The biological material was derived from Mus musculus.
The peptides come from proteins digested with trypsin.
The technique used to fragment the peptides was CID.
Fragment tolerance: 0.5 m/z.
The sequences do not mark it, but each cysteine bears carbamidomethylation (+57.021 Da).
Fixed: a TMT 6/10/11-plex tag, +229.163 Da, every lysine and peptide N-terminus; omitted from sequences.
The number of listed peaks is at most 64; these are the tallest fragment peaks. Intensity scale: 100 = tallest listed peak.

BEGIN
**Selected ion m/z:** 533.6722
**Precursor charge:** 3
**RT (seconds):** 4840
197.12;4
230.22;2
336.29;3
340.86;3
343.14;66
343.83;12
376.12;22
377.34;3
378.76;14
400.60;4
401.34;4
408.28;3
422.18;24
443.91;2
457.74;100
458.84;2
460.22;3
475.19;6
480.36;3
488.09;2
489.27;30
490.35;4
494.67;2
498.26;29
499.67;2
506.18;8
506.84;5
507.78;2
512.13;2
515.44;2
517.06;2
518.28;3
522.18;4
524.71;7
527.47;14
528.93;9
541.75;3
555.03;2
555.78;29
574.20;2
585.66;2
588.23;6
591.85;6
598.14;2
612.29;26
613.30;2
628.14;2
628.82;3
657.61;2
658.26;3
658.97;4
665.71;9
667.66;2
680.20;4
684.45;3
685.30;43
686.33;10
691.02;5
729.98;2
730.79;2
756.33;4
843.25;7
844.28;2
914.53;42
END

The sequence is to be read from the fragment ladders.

Precursor m/z = 533.6722, charge = 3+, neutral mass = 1597.995 Da.

y series, reading in from the C-terminus, initial value water plus a proton (19.018):
y1 376.12: +357.10 = K(+229.16)
y2 489.27: +113.15 = L/I
y3 588.23: +98.96 = V
y4 685.30: +97.07 = P
y5 756.33: +71.03 = A
From the final y ion to the full peptide (MH+): 842.67 = a gap, left open

b-ion series, N-terminus onward, starting at 1.007 (a proton):
b1 343.14: +342.13 = L/I with the terminal +229.16
b ion 680.20: +337.06 = a gap, left open
b ion 843.25: +163.05 = Y
b ion 914.53: +71.28 = A

Reading, N- to C-terminus: L<gap 337.06>YAPVLK (unresolved stretches are given as masses). Read L as L or I.

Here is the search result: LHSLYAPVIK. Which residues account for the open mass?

337.06: HSL, 337.175 by calculation
Its calculated mass is 1597.996 Da, and the precursor gives 1597.995.

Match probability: 99%
Peak labels: 343.14 [b1+], 376.12 [y1+], 378.76 [y5++], 422.18 [b5++], 457.74 [b6++], 460.22 [y6++], 489.27 [y2+], 490.35 [y2+ iso1], 506.18 [b7++], 527.47 [precursor-H2O+++], 555.78 [b8++], 588.23 [y3+], 612.29 [b9++], 628.82 [y9++], 680.20 [b4+], 685.30 [y4+], 686.33 [y4+ iso1], 756.33 [y5+], 843.25 [b5+], 844.28 [b5+ iso1], 914.53 [b6+]